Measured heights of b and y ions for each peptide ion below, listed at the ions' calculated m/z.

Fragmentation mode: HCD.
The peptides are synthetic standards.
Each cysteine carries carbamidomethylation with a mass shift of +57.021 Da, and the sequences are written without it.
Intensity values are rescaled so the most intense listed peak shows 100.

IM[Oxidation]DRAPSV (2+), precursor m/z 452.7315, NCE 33
118.086|23 y(1)
205.118|12 y(2)
261.127|7 b(2)
266.631|4 b(4) 2+
302.171|14 y(3)
350.676|6 b(6) 2+
394.192|6 b(7) 2+
529.309|17 y(5)
532.255|10 b(4)
603.292|46 b(5)
644.336|79 y(6)
700.345|13 b(6)
787.377|23 b(7)
791.372|100 y(7)

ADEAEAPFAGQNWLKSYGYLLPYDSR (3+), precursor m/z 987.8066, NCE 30
175.119|5 y(1)
187.071|27 b(2)
262.151|53 y(2)
316.114|45 b(3)
319.151|1 y(5) 2+
377.178|3 y(3)
387.151|28 b(4)
516.194|21 b(5)
587.231|16 b(6)
637.294|77 y(5)
731.372|4 y(12) 2+
750.378|27 y(6)
863.462|15 y(7)
902.389|1 b(9)
1026.526|10 y(8)
1030.515|14 y(17) 2+
1066.034|9 y(18) 2+
1083.547|31 y(9)
1139.568|6 y(19) 2+
1188.095|100 y(20) 2+
1223.613|27 y(21) 2+
1246.610|11 y(10)
1288.134|9 y(22) 2+
1323.653|3 y(23) 2+
1333.642|22 y(11)
1461.737|12 y(12)
1574.821|5 y(13)

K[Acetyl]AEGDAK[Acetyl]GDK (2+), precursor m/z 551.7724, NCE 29
147.113|4 y(1)
242.150|77 b(2)
371.193|36 b(3)
489.267|12 y(4)
560.304|28 y(5)
614.278|2 b(6)
675.331|8 y(6)
732.352|58 y(7)
861.395|100 y(8)
932.432|50 y(9)

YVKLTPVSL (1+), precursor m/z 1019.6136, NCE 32
219.134|7 y(2)
263.139|16 b(2)
318.202|3 y(3)
391.234|20 b(3)
415.255|51 y(4)
504.318|63 b(4)
516.303|29 y(5)
605.366|100 b(5)
702.419|3 b(6)
757.482|20 y(7)
801.487|13 b(7)

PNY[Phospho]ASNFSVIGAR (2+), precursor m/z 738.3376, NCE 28
175.119|36 y(1)
212.103|66 b(2)
246.156|4 y(2)
303.178|87 y(3)
416.262|62 y(4)
455.133|74 b(3)
515.330|25 y(5)
526.170|58 b(4)
602.362|69 y(6)
613.202|17 b(5)
727.245|13 b(6)
749.430|51 y(7)
863.473|46 y(8)
874.313|15 b(7)
950.505|100 y(9)
1021.543|76 y(10)
1060.414|7 b(9)
1173.498|19 b(10)
1264.572|68 y(11)
1378.615|28 y(12)

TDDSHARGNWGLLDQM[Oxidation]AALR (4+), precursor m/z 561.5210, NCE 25
175.119|10 y(1)
215.642|1 y(4) 2+
217.082|2 b(2)
288.203|13 y(2)
289.160|9 y(5) 2+
353.189|11 y(6) 2+
359.240|44 y(3)
399.839|2 b(11) 3+
410.703|6 y(7) 2+
430.277|100 y(4)
467.245|2 y(8) 2+
475.229|3 b(13) 3+
477.705|2 b(9) 2+
513.571|10 b(14) 3+
556.257|8 b(15) 3+
570.745|4 b(10) 2+
577.313|41 y(5)
599.255|51 b(11) 2+
605.269|31 b(16) 3+
627.237|1 b(6)
645.337|1 y(11) 2+
655.797|98 b(12) 2+
705.371|6 y(6)
712.339|39 b(13) 2+
769.853|78 b(14) 2+
783.338|2 b(7)
820.398|11 y(7)
833.882|45 b(15) 2+
907.400|6 b(16) 2+
933.482|1 y(8)
954.402|2 b(9)
1140.482|1 b(10)
1197.503|2 b(11)
1310.587|1 b(12)

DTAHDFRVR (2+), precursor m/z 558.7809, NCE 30
175.119|19 y(1)
217.082|3 b(2)
274.187|3 y(2)
289.182|5 y(4) 2+
346.696|2 y(5) 2+
415.225|16 y(6) 2+
422.191|1 b(7) 2+
425.178|7 b(4)
450.744|12 y(7) 2+
501.267|100 y(8) 2+
540.205|21 b(5)
577.357|26 y(4)
692.384|9 y(5)
829.443|4 y(6)
843.374|4 b(7)
942.443|6 b(8)

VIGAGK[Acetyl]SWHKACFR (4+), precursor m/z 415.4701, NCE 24
213.160|10 b(2)
341.179|4 y(5) 2+
409.708|9 y(6) 2+
421.213|3 y(9) 3+
440.221|22 y(10) 3+
463.900|23 y(11) 3+
482.218|3 y(3)
482.907|57 y(12) 3+
502.748|4 y(7) 2+
520.602|8 y(13) 3+
546.264|25 y(8) 2+
553.255|8 y(4)
631.317|11 y(9) 2+
659.827|100 y(10) 2+
681.350|6 y(5)
695.346|10 y(11) 2+
723.857|31 y(12) 2+
818.409|3 y(6)
1091.520|1 y(8)

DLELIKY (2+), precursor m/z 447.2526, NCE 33
182.081|20 y(1)
229.118|47 b(2)
310.176|100 y(2)
358.161|32 b(3)
423.260|17 y(3)
471.245|8 b(4)
536.344|15 y(4)
665.387|30 y(5)

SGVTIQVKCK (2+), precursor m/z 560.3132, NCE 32
145.061|8 b(2)
147.113|21 y(1)
244.129|42 b(3)
307.143|53 y(2)
331.686|6 y(5) 2+
345.177|28 b(4)
435.238|40 y(3)
438.752|38 y(7) 2+
488.286|27 y(8) 2+
516.797|6 y(9) 2+
534.307|40 y(4)
662.365|65 y(5)
775.449|68 y(6)
876.497|100 y(7)
975.566|7 y(8)

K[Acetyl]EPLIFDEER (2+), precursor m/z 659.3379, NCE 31
175.119|3 y(1)
300.155|23 b(2)
304.162|5 y(2)
397.208|2 b(3)
433.204|7 y(3)
509.764|23 y(8) 2+
548.231|5 y(4)
623.376|1 b(5)
695.299|27 y(5)
808.384|27 y(6)
921.468|9 y(7)
1018.520|100 y(8)
1147.563|3 y(9)

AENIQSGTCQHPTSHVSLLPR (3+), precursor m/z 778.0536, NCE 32
175.119|7 y(1)
201.087|37 b(2)
272.172|20 y(2)
315.130|74 b(3)
385.256|11 y(3)
428.214|16 b(4)
498.340|3 y(4)
553.819|16 y(10) 2+
585.372|16 y(5)
622.349|10 y(11) 2+
684.440|8 y(6)
766.394|12 y(13) 2+
816.917|7 y(14) 2+
821.499|8 y(7)
845.428|34 y(15) 2+
888.944|100 y(16) 2+
908.531|5 y(8)
952.973|40 y(17) 2+
1009.515|17 y(18) 2+
1066.537|10 y(19) 2+
1106.632|84 y(10)
1243.691|15 y(11)
1371.749|3 y(12)

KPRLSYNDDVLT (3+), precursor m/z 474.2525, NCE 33
120.066|69 y(1)
233.150|11 y(2)
373.221|1 b(6) 2+
430.243|5 b(7) 2+
487.756|12 b(8) 2+
545.270|100 b(9) 2+
594.804|22 b(10) 2+
651.346|2 b(11) 2+
745.436|1 b(6)
1089.532|12 b(9)

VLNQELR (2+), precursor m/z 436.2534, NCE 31
175.119|9 y(1)
213.160|13 b(2)
288.203|13 y(2)
386.719|1 y(6) 2+
417.246|7 y(3)
545.304|16 y(4)
659.347|100 y(5)
772.431|28 y(6)